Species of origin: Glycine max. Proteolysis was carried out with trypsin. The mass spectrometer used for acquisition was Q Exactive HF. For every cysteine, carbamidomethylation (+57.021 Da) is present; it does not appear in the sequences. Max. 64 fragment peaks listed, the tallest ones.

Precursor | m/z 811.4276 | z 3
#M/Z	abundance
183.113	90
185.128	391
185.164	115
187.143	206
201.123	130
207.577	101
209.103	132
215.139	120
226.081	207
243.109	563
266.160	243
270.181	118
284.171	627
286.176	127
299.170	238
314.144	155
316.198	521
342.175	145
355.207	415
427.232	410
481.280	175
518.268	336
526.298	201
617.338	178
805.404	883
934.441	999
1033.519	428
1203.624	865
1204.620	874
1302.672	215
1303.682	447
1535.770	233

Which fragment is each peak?
183.113: internal VT-H2O
185.128: b2
187.143: internal TI-CO
201.123: internal VT
209.103: internal AH
215.139: internal TI
243.109: internal NQ
266.160: y2-H2O
270.181: internal VGL
284.171: y2
286.176: internal TIA
299.170: b3
314.144: internal ANQ
342.175: internal NQV
355.207: y3
427.232: b4
518.268: y4
526.298: b5
617.338: y5
805.404: y7
934.441: y8
1033.519: y9
1203.624: y11
1204.620: y11 13C
1302.672: y12

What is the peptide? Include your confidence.
1. LANQVTIASTMVGLVEGMVYAHK [99%]

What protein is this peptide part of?
3-hydroxyisobutyrate dehydrogenase-like 1, mitochondrial (LOC100782678, I1KPW7), residues 210 to 232; it is shared, with other genes numbering 1.